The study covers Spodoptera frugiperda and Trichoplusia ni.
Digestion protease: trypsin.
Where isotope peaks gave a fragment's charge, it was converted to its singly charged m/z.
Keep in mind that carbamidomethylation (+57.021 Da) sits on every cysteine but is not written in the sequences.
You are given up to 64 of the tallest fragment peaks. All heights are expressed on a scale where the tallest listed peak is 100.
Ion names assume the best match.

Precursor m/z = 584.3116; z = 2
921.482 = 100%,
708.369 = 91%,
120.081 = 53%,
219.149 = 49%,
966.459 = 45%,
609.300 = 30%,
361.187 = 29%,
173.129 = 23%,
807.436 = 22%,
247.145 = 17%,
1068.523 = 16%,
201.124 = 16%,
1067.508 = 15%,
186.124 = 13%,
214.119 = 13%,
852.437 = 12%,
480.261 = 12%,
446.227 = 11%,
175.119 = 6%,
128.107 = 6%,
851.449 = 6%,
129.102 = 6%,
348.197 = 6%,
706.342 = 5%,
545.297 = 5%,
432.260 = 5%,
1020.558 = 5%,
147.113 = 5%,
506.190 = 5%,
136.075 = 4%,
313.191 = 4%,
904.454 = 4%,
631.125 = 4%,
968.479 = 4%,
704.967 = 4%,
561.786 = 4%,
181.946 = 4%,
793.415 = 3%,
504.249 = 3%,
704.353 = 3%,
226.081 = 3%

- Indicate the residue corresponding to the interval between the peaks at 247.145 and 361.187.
  A gap of 114.042 fits asparagine (N), residue mass 114.043.

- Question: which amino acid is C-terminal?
  R = arginine.

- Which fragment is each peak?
  175.119 (y1) | 480.261 (y4) | 609.300 (y5) | 708.369 (y6) | 807.436 (y7) | 921.482 (y8) | 1020.558 (y9) | 247.145 (b2) | 361.187 (b3) | 904.454 (y8-NH3) | 219.149 (a2) | 186.124 (internal-VN-CO) | 214.119 (internal-VN) | 120.081 (imm(F))

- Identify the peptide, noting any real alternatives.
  {"FVNVVQ[Deamidated]TFGR": 0.99}